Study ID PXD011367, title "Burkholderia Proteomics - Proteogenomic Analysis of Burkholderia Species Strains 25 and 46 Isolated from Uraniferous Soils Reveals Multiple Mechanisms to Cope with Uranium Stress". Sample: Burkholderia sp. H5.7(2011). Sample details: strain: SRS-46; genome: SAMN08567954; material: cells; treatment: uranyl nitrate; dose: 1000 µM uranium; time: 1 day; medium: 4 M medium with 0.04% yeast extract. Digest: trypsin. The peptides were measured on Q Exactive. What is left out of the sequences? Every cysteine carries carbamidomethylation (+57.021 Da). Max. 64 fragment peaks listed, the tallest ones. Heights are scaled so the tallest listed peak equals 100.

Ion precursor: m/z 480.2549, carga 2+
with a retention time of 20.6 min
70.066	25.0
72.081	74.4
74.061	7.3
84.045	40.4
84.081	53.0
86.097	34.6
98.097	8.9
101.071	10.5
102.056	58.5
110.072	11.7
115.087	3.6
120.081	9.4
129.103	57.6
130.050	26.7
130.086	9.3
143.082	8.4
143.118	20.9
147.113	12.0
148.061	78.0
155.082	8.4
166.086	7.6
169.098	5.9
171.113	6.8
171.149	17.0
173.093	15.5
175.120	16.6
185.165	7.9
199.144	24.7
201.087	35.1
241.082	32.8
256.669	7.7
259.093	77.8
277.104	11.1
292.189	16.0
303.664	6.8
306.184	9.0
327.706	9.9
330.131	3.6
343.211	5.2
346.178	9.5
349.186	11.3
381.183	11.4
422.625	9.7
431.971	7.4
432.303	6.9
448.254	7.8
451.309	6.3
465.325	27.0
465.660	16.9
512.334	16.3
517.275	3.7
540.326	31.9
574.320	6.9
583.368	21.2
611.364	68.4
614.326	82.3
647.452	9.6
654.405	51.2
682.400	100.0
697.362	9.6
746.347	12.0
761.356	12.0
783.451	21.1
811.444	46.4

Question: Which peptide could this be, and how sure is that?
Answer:
1. VVM(+15.99)PSSPAR	0.99

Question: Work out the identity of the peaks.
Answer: 70.07 (immonium P); 72.08 (immonium V); 171.15 (a2); 175.12 (y1); 199.14 (b2); 343.21 (y3); 346.18 (b3); 349.19 (y7-CH4SO 2+); 381.18 (y7 2+); 448.25 (parent-CH4SO 2+); 517.28 (y5); 614.33 (y6); 697.36 (y7-CH4SO); 761.36 (y7)